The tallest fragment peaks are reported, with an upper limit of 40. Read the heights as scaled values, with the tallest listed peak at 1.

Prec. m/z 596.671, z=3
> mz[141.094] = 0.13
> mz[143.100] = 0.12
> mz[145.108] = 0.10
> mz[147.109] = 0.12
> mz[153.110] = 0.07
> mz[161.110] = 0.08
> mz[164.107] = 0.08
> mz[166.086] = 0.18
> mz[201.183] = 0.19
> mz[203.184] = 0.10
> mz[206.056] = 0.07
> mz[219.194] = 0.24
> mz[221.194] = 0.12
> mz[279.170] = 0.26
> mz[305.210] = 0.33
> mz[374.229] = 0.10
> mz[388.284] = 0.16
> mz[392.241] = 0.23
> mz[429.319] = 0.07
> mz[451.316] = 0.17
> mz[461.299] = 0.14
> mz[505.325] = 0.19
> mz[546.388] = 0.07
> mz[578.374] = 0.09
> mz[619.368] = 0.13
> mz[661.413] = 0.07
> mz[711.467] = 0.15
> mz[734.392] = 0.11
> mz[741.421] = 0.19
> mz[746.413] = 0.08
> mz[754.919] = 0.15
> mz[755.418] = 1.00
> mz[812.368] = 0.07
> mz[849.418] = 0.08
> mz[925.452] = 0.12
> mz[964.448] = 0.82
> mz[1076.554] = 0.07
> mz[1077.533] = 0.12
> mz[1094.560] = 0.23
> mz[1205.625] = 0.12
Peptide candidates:
  [iTRAQ8plex]-SLNDDDLK[iTRAQ8plex]LF (very high)
Chemical formula: C66[13C]14H130N18[15N]2O25 | Theoretical neutral mass: 1786.9926 Da | Explained intensity: 55% | Bonds covered: 9 of 9 | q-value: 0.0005 | Observed mass: 1786.991 Da | Residues the ladder does not order: none
Ions assigned: 166.086 [y1]; 279.170 [y2]; 305.210 [intact tag]; 392.241 [b1]; 505.325 [b2]; 546.388 [LK[iTRAQ8plex] internal]; 619.368 [b3]; 661.413 [DLK[iTRAQ8plex] internal]; 711.467 [y3]; 734.392 [b4]; 746.413 [b8-H2O++]; 755.418 [b8++]; 849.418 [b5]; 964.448 [b6]; 1077.533 [b7]

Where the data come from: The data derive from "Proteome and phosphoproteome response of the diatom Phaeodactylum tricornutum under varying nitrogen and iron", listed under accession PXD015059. organism=Phaeodactylum tricornutum. Conditions of this sample: material: cells. The protease here was trypsin. Which instrument? LTQ Orbitrap Velos.